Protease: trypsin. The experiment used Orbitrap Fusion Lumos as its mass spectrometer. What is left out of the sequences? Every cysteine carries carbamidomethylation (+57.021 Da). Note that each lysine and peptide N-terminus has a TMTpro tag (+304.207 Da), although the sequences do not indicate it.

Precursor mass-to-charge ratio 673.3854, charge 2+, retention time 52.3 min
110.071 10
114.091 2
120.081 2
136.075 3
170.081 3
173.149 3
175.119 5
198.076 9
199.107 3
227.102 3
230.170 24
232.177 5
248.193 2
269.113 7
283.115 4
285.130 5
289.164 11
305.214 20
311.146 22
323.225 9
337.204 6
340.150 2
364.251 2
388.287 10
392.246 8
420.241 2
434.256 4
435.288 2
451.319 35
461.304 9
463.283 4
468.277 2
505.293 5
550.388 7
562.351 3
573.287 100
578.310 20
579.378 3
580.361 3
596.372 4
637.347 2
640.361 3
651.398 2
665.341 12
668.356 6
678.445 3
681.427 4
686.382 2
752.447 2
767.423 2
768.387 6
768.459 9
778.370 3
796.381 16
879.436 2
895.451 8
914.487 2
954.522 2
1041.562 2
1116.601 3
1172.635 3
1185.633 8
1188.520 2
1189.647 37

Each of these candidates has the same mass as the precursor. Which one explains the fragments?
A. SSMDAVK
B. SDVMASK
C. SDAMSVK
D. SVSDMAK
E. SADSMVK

Which one? E, SADSMVK.

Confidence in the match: 99%
Peaks accounted for:
305.21,tag ion
364.25,a1
392.25,b1
435.29,a2
451.32,y1
463.28,b2
550.39,y2
578.31,b3
637.35,a4
665.34,b4
681.43,y3
768.39,a5
768.46,y4
778.37,b5-H2O
796.38,b5
895.45,b6
954.52,y6